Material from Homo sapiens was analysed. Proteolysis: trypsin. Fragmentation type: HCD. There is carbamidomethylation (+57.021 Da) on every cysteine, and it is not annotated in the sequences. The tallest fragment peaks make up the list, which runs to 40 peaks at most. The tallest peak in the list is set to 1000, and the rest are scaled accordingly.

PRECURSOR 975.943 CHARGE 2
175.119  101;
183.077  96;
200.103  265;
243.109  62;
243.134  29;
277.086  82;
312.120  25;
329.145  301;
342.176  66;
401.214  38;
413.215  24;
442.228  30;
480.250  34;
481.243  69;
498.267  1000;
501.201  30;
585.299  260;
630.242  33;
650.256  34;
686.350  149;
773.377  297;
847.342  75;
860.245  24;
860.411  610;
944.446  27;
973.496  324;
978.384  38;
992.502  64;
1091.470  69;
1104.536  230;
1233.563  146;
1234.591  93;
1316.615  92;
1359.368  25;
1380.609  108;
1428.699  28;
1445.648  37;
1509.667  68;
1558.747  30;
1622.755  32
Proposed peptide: AQELEM(+15.99)EMLSSTSPPER
Estimated probability: 99%
Next best: none in contention
Elemental formula: C79H131N21O32S2; Calculated monoisotopic mass: 1949.8710 Da; Matched intensity: 90%; Bond coverage: 14 of 16; Source protein: D(2) dopamine receptor (DRD2, P14416); Residues: 276-292; Order taken from the database: A1-Q2, P15-E16
What each peak is: 175.119 = y1, 183.077 = b2-17, 200.103 = b2, 243.134 = int(EL), 277.086 = int(EM(+15.99)), 312.120 = b3-17, 329.145 = b3, 401.214 = y3, 442.228 = b4, 480.250 = y4-18, 481.243 = y4-17, 498.267 = y4, 585.299 = y5, 686.350 = y6, 773.377 = y7, 847.342 = b7, 860.411 = y8, 973.496 = y9, 978.384 = b8, 1091.470 = b9, 1104.536 = y10, 1233.563 = y11, 1316.615 = y12-64, 1380.609 = y12, 1445.648 = y13-64, 1509.667 = y13, 1558.747 = y14-64, 1622.755 = y14